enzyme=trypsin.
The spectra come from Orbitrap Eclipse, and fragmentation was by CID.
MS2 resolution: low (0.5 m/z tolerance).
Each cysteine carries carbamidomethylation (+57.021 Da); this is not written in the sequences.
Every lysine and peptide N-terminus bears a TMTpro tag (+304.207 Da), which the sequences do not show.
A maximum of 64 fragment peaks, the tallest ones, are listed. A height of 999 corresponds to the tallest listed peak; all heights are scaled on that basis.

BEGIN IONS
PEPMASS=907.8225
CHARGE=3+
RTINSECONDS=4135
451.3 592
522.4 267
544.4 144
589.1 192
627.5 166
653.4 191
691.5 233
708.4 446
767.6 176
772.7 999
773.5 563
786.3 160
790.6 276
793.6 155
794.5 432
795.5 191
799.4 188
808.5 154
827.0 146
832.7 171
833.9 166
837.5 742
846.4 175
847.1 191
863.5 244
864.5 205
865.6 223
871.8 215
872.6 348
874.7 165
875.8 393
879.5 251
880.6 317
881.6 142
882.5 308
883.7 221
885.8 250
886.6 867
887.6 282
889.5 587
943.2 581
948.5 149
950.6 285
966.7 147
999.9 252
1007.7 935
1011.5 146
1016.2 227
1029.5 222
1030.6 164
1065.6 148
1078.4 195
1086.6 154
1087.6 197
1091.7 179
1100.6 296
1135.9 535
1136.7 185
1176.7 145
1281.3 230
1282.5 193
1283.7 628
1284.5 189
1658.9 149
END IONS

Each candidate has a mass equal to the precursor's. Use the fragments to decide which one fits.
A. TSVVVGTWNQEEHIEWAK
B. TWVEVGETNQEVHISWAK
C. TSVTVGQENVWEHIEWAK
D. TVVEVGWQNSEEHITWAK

Answer A: TSVVVGTWNQEEHIEWAK. Totals of matched b and y ions: 21 for A, 11 for B, 15 for C and 8 for D.

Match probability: 99%
Marked peaks: 451.3 -> y1 | 522.4 -> y2 | 544.4 -> y6²⁺ | 691.5 -> b4 | 708.4 -> y3 | 790.6 -> b5 | 794.5 -> y10²⁺ | 837.5 -> y4 | 886.6 -> b13²⁺ | 943.2 -> b14²⁺ | 948.5 -> b7 | 950.6 -> y5 | 966.7 -> y13²⁺ | 1007.7 -> b15²⁺ | 1016.2 -> y14²⁺ | 1065.6 -> y15²⁺ | 1087.6 -> y6 | 1091.7 -> b16-H2O²⁺ | 1100.6 -> b16²⁺ | 1135.9 -> b17²⁺